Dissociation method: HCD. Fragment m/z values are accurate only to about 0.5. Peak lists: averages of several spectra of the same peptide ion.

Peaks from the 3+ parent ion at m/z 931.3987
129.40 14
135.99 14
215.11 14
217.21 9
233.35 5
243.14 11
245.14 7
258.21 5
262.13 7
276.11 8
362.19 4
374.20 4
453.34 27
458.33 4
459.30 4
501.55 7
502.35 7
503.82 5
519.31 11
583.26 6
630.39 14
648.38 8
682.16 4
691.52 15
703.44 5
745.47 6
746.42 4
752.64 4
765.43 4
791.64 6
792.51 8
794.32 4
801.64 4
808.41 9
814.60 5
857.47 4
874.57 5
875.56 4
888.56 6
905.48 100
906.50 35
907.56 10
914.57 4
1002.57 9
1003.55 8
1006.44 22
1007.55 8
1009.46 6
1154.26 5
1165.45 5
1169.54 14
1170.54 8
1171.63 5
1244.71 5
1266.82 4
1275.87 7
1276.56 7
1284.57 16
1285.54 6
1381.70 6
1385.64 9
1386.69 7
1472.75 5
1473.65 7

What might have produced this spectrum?
IEPFKPC[Carbamidomethyl]DEQYTDYTPC[Carbamidomethyl]EEQSR 99%

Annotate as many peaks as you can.
905.48 y7; 906.50 y7 isotope; 453.34 y7(2+); 1006.44 y8; 1284.57 y10; 135.99 imm(Y); 630.39 y5-18; 1169.54 y9; 215.11 a2; 243.14 b2; 519.31 y4; 808.41 y6; 1385.64 y11; 1170.54 y9 isotope; 648.38 y5; 1007.55 y8 isotope; 245.14 y2-17; 262.13 y2; 1275.87 y20(2+); 1386.69 y11 isotope; 1285.54 y10 isotope; 503.82 y8(2+); 1244.71 b10

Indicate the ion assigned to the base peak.
Peak at m/z 905.48, assigned y7: the last 7 residues (PCEEQSR), charge 1+.

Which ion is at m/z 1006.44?
For m/z 1006.44, the assignment is y8: the last 8 residues (TPCEEQSR), charge 1+.

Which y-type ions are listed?
y2, y4, y5, y6, y7, y8, y9, y10, y11 and y20.